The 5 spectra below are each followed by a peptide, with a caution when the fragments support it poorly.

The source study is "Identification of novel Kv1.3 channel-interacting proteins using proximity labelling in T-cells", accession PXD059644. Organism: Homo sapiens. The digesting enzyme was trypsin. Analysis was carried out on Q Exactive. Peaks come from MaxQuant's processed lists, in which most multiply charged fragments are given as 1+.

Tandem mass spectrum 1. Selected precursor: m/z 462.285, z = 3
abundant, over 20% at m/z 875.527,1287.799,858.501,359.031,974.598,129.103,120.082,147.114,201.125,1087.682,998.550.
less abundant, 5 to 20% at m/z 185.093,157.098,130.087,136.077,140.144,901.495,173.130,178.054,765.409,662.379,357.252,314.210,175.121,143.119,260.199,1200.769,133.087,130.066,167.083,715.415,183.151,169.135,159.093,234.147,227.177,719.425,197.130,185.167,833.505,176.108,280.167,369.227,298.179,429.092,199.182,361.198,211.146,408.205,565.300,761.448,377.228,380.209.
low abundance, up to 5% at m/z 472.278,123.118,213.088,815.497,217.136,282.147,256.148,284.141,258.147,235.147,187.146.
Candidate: PSLLVPVGPRPPR (confident, 99%)
Formula: C64H109N19O15 | Matched intensity: 40% | From protein: 182 kDa tankyrase-1-binding protein (TNKS1BP1, Q9C0C2)
Assignments: [(157.10, "a2"), (167.08, "b2-H2O"), (175.12, "y1"), (185.09, "b2"), (280.17, "b3-H2O"), (298.18, "b3"), (314.21, "int. SLL"), (369.23, "y3"), (662.38, "y6-NH3"), (761.45, "y7-NH3"), (858.50, "y8-NH3"), (875.53, "y8"), (974.60, "y9"), (1087.68, "y10"), (1200.77, "y11"), (1287.80, "y12")]

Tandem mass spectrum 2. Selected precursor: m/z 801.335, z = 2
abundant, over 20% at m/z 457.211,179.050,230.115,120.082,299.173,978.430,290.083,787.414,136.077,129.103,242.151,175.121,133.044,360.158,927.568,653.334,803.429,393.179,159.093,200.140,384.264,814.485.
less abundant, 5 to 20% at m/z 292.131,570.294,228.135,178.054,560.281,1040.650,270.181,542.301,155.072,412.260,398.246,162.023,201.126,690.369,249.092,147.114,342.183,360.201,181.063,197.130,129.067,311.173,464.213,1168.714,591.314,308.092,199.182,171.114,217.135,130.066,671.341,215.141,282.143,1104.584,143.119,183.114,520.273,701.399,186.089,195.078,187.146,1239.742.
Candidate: TQYAC(+57.02)PPFDLTEC(+57.02) (confident, 99%)
Formula: C69H100N16O24S2 | Matched intensity: 42% | From protein: Cation-independent mannose-6-phosphate receptor (IGF2R, P11717) | Specificity: one end was not made by the enzyme
Assignments: [(120.08, "imm(F)"), (133.04, "imm(C(cam))"), (136.08, "imm(Y)"), (179.05, "y1"), (230.12, "b2"), (290.08, "y2-H2O"), (308.09, "y2"), (342.18, "int. PPF"), (360.16, "int. PFD"), (393.18, "b3"), (457.21, "int. PPFD"), (464.21, "b4"), (570.29, "int. PPFDL"), (671.34, "int. PPFDLT"), (978.43, "y8")]

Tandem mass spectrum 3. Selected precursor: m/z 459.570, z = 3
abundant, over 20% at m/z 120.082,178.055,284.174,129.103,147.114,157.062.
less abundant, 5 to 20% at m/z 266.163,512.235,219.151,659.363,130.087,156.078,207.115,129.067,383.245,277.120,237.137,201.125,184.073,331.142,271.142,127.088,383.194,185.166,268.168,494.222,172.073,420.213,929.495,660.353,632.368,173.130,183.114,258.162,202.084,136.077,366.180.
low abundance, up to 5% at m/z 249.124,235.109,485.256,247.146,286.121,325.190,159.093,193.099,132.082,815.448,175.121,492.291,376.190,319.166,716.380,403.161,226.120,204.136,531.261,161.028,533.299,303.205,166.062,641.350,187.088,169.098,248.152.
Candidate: (+57.02)-GSFVNGVFEVHK (likely, 70%)
Assignments: [(120.08, "imm(F)"), (129.10, "y1-H2O"), (130.09, "y1-NH3"), (147.11, "y1"), (184.07, "b2-H2O"), (202.08, "b2"), (266.16, "y2-H2O"), (271.14, "int. VNG"), (284.17, "y2"), (331.14, "b3-H2O"), (366.18, "int. EVH"), (376.19, "int. VFE"), (383.25, "y3"), (641.35, "y5-H2O"), (659.36, "y5"), (815.45, "y7"), (929.50, "y8")]

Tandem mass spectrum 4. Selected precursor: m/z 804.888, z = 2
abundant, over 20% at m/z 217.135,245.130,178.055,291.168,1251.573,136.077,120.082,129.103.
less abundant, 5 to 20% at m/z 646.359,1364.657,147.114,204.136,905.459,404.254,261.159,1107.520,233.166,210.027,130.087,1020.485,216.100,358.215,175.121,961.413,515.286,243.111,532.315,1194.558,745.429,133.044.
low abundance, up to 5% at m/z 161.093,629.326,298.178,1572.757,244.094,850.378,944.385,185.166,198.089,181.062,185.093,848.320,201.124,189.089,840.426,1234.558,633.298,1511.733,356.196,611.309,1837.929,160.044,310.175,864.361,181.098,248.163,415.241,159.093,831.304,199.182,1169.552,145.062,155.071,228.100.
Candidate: PFLGSSDC(+57.02)VNQISGK (confident, 99%)
Formula: C68H109N19O24S | Matched intensity: 68% | From protein: Oxysterol-binding protein-related protein 8 (OSBPL8, Q9BZF1)
Assignments: [(120.08, "imm(F)"), (129.10, "y1-H2O"), (130.09, "y1-NH3"), (133.04, "imm(C(cam))"), (145.06, "int. GS"), (147.11, "y1"), (201.12, "int. IS"), (204.14, "y2"), (217.14, "a2"), (243.11, "int. NQ"), (245.13, "b2"), (291.17, "y3"), (356.20, "int. NQI"), (358.22, "b3"), (404.25, "y4"), (415.24, "b4"), (515.29, "y5-NH3"), (532.32, "y5"), (629.33, "y6-NH3"), (646.36, "y6"), (745.43, "y7"), (864.36, "b8"), (905.46, "y8"), (1020.49, "y9"), (1107.52, "y10"), (1194.56, "y11"), (1234.56, "y12-NH3"), (1251.57, "y12"), (1364.66, "y13"), (1511.73, "y14")]

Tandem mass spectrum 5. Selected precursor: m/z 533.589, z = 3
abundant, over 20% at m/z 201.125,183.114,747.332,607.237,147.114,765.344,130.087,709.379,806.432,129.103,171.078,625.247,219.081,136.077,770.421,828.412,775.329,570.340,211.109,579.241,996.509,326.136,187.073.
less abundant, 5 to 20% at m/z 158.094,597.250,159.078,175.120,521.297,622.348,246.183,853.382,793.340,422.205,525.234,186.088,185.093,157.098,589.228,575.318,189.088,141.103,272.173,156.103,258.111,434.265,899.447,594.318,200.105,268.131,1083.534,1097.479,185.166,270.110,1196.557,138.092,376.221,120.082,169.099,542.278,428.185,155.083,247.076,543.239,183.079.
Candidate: unknown